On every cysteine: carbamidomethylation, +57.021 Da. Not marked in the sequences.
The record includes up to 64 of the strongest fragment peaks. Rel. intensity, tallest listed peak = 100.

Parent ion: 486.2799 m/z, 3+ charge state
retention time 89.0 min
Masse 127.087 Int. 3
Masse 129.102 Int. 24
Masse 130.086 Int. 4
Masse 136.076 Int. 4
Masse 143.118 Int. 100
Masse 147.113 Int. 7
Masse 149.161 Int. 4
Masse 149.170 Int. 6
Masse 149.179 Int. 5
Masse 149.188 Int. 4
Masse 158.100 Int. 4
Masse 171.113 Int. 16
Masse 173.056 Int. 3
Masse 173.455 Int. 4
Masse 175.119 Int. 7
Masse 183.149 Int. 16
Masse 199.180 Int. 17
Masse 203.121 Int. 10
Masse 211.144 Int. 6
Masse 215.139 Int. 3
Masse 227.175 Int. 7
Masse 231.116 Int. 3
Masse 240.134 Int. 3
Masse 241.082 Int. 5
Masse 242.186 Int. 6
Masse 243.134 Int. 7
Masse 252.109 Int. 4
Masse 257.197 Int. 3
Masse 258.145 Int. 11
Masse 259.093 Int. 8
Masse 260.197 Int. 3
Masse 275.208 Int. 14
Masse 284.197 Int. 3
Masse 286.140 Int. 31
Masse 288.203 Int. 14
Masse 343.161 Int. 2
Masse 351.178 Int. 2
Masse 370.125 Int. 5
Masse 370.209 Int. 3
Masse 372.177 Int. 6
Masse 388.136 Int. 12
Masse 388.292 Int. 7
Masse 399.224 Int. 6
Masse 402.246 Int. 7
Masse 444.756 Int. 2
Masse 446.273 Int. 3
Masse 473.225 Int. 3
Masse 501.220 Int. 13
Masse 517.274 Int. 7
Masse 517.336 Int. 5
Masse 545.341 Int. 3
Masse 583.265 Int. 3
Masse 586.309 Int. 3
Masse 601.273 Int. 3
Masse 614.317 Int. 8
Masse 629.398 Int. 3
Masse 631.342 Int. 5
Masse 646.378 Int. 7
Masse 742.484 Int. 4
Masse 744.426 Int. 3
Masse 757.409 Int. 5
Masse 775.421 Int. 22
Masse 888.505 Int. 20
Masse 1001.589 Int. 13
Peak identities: 147.113 = y1, 275.208 = y2, 388.292 = y3, 517.336 = y4, 646.378 = y5, 775.421 = y6, 888.505 = y7, 444.756 = y7²⁺, 1001.589 = y8, 171.113 = b2, 286.140 = b3, 343.161 = b4, 129.102 = y1-H2O, 130.086 = y1-NH3, 257.197 = y2-H2O, 757.409 = y6-H2O, 143.118 = a2, 258.145 = a3, 173.056 = int. DG, 199.180 = int. IL-CO, 215.139 = int. IE-CO, 227.175 = int. IL, 241.082 = int. EE-H2O, 242.186 = int. IK, 243.134 = int. IE, 259.093 = int. EE, 284.197 = int. GIL, 370.125 = int. EEE-H2O, 372.177 = int. IEE, 388.136 = int. EEE, 399.224 = int. IDGI, 501.220 = int. IEEE
Call: GIDGILIEEEIKK
Est. probability: 99%
Alternatives: none
Formula: C65H113N15O22; Monoisotopic mass: 1455.8185 Da; Precursor error: -0.4 ppm; Matched intensity: 71%; Bonds covered: 11 of 12; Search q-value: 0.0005; Source protein: Replicative DNA helicase (dnaB, D5RCV0); Location: 63-75; Organism: Fusobacterium nucleatum; Order not shown by the fragments: G1-I2

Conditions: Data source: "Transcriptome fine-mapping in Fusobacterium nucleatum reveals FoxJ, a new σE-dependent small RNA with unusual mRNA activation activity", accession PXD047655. Sampled organism(s): Fusobacterium nucleatum subsp. nucleatum ATCC 23726. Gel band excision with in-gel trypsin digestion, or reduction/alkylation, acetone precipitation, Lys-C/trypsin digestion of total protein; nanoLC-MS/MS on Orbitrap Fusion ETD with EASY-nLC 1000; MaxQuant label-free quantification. The sample: strain: ATCC 23726; material: cells; genome: NZ_CP028109.1. The proteins had been digested by trypsin. Which instrument and fragmentation? Orbitrap Fusion and HCD.